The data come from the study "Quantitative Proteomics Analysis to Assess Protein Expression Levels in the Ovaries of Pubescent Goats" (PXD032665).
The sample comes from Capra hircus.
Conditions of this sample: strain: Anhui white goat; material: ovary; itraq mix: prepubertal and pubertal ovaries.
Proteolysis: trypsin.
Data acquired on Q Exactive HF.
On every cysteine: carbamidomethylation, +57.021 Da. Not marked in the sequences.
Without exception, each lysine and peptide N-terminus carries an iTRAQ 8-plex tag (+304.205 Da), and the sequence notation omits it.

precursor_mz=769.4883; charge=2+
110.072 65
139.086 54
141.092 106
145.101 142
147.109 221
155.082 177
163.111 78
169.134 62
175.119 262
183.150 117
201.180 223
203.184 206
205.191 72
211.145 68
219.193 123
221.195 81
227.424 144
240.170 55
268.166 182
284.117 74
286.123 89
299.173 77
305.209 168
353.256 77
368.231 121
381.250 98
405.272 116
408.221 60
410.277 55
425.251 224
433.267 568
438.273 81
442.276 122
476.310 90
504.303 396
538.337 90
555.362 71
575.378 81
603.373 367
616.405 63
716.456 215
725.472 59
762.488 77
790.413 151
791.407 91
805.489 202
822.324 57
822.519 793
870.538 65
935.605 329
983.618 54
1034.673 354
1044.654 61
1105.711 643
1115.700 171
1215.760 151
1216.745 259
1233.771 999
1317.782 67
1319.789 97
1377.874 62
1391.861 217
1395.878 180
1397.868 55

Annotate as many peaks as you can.
ion	m/z
y1 +R	175.119
y4 +GPL	442.276
y5 +L	555.362
y7 +GL	725.472
y8 +P	822.519
y9 +L	935.605
y10 +V	1034.673
y11 +A	1105.711
b1 +Q	433.267
b2 +A	504.303
b3 +V	603.373
b4 +L	716.456
b6 +PG	870.538
b7 +L	983.618
y3-NH3	368.231
y4-NH3	425.251
y5-NH3	538.337
y8-NH3	805.489
a1	405.272
a2	476.310
a3	575.378
int. PG	155.082
int. LP-CO	183.150
int. LP	211.145
int. LPG	268.166
int. AVLP	381.250
int. PGLLG	438.273

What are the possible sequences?
QAVLPGLLGPLR
P(correct): 0.99
Competing matches: none in contention

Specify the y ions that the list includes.
y1, y4, y5, y7, y8, y9, y10 and y11.

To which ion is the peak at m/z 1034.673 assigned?
The ion at m/z 1034.673 is y10, corresponding to the last 10 residues (VLPGLLGPLR), charge 1+.

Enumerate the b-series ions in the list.
b1, b2, b3, b4, b6 and b7.

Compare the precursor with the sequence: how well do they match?
The computed m/z is 769.4902; the error is therefore -2.5 ppm.